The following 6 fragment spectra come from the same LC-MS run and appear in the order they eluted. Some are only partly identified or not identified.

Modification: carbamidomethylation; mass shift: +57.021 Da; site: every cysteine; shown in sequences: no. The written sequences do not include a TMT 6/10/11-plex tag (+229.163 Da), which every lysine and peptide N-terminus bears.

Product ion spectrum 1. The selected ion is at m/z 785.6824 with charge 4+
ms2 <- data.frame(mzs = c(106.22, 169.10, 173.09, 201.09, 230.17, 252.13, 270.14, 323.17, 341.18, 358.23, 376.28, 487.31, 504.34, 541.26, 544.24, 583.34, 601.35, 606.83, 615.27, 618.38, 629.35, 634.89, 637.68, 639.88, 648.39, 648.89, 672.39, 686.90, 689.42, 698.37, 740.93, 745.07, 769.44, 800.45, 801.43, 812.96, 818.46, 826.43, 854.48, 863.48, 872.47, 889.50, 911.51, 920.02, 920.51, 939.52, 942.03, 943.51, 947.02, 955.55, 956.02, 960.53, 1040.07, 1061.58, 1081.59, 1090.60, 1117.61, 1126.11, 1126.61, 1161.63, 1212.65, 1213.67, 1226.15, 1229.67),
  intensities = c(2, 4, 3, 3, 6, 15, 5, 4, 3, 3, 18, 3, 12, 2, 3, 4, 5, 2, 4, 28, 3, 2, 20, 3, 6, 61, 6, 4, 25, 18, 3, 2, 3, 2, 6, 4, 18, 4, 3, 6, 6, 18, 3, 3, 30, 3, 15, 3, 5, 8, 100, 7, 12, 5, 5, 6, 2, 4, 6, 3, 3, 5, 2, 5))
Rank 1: QGPAN[Deamidated]GALKPSGSTNAPATAAEANQK
ID confidence: 0.99
Matched intensity: 86%; Cleavages seen: 20 of 25; Taxon: Chlamydomonas reinhardtii
Fragment assignments: {"int PA": 169.10, "int AT": 173.09, "int AE": 201.09, "cleaved tag": 230.17, "int PAT-18": 252.13, "int PAT": 270.14, "int APAT": 341.18, "b1": 358.23, "y1": 376.28, "y2-17": 487.31, "y2": 504.34, "int PATAAE": 541.26, "int PSGSTN": 544.24, "b4": 583.34, "y3-17": 601.35, "y10-17^2+": 606.83, "y3": 618.38, "b9-18^2+": 639.88, "b9^2+": 648.89, "y4-17": 672.39, "y4": 689.42, "b5": 698.37, "b11^2+": 740.93, "b12^2+": 769.44, "y5-18": 800.45, "y5-17": 801.43, "b13^2+": 812.96, "y5": 818.46, "b7": 826.43, "b14-18^2+": 854.48, "b14^2+": 863.48, "y6-17": 872.47, "y6": 889.50, "b15^2+": 920.51, "b8": 939.52, "y7-17": 943.51, "b16-18^2+": 947.02, "b16^2+": 956.02, "y7": 960.53, "b18^2+": 1040.07, "y8": 1061.58, "b19-18^2+": 1081.59, "b19^2+": 1090.60, "b20^2+": 1126.11, "b20^2+ M+1": 1126.61, "b21^2+": 1161.63, "y10-17": 1212.65, "b22^2+": 1226.15, "y10": 1229.67}

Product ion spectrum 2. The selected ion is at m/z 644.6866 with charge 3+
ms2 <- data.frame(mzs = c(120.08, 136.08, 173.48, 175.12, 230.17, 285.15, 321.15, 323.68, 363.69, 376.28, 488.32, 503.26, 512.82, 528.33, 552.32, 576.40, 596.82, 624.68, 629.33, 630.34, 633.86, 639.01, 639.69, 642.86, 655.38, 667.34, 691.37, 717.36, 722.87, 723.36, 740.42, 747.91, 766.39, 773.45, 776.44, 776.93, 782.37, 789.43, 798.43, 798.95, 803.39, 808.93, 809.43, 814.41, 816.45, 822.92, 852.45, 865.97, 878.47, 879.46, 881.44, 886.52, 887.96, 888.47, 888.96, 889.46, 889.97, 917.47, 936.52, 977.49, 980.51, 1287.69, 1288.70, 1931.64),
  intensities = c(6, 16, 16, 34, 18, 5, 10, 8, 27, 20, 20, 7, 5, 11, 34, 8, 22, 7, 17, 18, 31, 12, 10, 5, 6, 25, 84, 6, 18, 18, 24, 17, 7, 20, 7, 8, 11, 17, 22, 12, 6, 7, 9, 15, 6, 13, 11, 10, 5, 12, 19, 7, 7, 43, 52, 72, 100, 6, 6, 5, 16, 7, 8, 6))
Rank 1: CVRPPLVVDDITYR
ID confidence: 0.75
Fragment assignments: {"immonium Y": 136.08, "y1": 175.12, "cleaved tag": 230.17, "y2-17": 321.15, "y4": 552.32, "p-17^3+": 639.01, "y5": 667.34, "y6": 782.37, "b12-17^2+": 789.43, "b13^2+": 879.46, "y7": 881.44, "y8": 980.51, "y11": 1287.69, "y11 M+1": 1288.70}

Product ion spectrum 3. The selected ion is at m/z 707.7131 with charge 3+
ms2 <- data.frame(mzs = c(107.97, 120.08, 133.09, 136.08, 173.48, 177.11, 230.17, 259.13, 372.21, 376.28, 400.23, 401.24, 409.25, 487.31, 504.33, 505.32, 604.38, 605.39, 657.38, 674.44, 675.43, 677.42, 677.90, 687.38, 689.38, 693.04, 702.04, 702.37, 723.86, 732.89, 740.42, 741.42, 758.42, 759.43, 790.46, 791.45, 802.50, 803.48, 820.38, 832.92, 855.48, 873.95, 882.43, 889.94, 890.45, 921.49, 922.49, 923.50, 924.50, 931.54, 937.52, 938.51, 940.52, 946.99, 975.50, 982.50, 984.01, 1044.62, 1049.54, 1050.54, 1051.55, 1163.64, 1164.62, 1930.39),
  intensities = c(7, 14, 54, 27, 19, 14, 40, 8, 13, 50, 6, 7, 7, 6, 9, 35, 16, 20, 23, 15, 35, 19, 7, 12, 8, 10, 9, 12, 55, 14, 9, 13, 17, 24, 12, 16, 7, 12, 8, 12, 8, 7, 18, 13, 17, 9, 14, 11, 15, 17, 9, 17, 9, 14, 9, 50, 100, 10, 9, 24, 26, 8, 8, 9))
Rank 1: unidentified

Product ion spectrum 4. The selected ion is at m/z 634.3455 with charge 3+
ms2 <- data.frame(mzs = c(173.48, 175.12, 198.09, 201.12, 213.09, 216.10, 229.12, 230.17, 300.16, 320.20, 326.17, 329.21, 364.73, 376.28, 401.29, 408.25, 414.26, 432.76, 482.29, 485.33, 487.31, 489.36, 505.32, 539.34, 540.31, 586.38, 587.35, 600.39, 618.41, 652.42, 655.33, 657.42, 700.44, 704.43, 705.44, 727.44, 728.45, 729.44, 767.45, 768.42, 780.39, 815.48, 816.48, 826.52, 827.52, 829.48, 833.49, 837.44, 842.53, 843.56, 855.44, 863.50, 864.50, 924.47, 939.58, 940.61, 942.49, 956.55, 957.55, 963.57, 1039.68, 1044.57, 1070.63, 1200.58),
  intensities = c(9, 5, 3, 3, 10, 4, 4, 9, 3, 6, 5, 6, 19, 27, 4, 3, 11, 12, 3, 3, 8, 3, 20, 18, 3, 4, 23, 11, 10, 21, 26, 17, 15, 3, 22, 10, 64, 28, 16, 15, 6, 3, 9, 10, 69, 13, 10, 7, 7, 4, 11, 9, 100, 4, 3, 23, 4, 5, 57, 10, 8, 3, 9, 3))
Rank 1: FYDLSSQELGELIR picked at isotope +2
ID confidence: 0.99
Matched intensity: 23%; Cleavages seen: 10 of 13; Taxon: Chlamydomonas reinhardtii
Fragment assignments: {"y1": 175.12, "cleaved tag": 230.17, "int ELG": 300.16, "y3": 401.29, "b2": 540.31, "y5": 587.35, "b3": 655.33, "y6": 700.44, "b4": 768.42, "y7": 829.48, "b5-18": 837.44, "b5": 855.44, "b6-18": 924.47, "b6": 942.49, "y8": 957.55, "y9": 1044.57}

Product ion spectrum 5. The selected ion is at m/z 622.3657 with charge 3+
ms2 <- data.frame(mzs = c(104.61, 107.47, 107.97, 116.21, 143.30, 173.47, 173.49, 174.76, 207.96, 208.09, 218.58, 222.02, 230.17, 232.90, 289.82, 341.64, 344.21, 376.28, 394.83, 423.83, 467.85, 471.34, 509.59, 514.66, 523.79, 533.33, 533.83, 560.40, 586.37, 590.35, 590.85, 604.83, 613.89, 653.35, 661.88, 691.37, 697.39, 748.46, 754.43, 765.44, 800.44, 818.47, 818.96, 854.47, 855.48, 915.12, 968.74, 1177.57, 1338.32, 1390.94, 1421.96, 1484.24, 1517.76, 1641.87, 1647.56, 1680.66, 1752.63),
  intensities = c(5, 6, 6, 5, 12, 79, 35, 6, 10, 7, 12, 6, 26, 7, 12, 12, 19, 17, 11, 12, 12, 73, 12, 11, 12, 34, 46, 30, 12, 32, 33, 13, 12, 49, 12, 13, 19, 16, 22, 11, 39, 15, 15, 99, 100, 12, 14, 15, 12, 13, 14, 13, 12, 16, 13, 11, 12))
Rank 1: no peptide assigned

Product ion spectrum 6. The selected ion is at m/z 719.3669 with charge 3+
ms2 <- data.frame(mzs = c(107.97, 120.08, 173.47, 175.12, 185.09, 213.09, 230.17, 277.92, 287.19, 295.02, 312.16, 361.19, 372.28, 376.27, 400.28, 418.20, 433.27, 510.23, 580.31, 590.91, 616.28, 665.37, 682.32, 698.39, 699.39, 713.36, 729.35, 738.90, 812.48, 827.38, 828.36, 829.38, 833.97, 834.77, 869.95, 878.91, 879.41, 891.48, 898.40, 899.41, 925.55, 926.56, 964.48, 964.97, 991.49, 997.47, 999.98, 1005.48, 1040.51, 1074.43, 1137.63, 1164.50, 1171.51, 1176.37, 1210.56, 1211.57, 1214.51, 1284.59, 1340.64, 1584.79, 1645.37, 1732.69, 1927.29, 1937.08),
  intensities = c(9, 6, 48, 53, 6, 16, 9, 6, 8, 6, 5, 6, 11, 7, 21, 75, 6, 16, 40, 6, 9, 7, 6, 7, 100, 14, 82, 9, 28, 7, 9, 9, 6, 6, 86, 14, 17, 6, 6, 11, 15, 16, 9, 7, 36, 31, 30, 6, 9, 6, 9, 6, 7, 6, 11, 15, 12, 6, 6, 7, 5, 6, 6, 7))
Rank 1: GLPSDLLPDVAFFDAGDR, carrying a sodium ion in place of a proton (+21.982 Da) at an undetermined site
ID confidence: 0.90
Fragment assignments: {"immonium F": 120.08, "y1": 175.12, "int PS": 185.09, "cleaved tag": 230.17, "b1": 287.19, "a2": 372.28, "b2": 400.28, "y4": 418.20, "y11^2+": 616.28, "b5": 699.39, "p-18^3+": 713.36, "y13^2+": 729.35, "b6": 812.48, "y16^2+": 878.91, "y16^2+ M+1": 879.41, "y8": 898.40, "b7": 925.55, "b7 M+1": 926.56, "y9": 997.47, "y11-17": 1214.51}

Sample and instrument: The biological material was derived from Chlamydomonas reinhardtii. Cells grown in TAP or nitrogen-free TAP under continuous light at 25 °C; extracellular vesicles isolated from culture medium and proteins analysed by LC-MS/MS on an Orbitrap Fusion. Sample conditions: material: extracellular vesicles from culture medium. Proteins were subjected to digestion with trypsin. Instrument and fragmentation method: Orbitrap Fusion, HCD.